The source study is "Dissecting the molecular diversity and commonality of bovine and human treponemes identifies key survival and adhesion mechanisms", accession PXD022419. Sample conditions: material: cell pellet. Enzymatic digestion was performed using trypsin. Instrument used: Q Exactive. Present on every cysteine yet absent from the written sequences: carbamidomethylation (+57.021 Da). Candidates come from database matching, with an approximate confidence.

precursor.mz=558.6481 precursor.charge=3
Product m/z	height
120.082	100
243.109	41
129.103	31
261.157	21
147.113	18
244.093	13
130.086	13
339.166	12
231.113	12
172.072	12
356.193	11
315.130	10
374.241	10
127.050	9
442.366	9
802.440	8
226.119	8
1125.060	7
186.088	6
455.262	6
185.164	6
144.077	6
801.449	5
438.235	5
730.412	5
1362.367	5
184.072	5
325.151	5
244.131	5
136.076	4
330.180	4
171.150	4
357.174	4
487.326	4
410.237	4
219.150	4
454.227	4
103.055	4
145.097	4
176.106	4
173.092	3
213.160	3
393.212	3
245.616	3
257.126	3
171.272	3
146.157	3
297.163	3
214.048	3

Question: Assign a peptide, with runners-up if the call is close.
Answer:
1. NGALVVFTAANEILNK 99%

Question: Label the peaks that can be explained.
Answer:
y1 147.113
y2 261.157
y3 374.241
y4 487.326
y6 730.412
y7 801.449
b2 172.072
b3 243.109
b4 356.193
b5 455.262
b8 802.440
y1-18 129.103
y1-17 130.086
y2-17 244.131
b4-17 339.166
b5-17 438.235
a2 144.077
int. TA-28 145.097
int. TA 173.092
int. LV-28 185.164
int. AN 186.088
int. LV 213.160
int. NE 244.093
int. AAN 257.126
int. ANE 315.130
F immonium 120.082

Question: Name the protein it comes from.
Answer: Transglutaminase-like domain-containing protein (FUT82_03950, A0AAE6IRW0, Treponema phagedenis), residues 168 to 183; number of other genes with the same peptide: 1.

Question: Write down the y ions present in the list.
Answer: y1, y2, y3, y4, y6 and y7.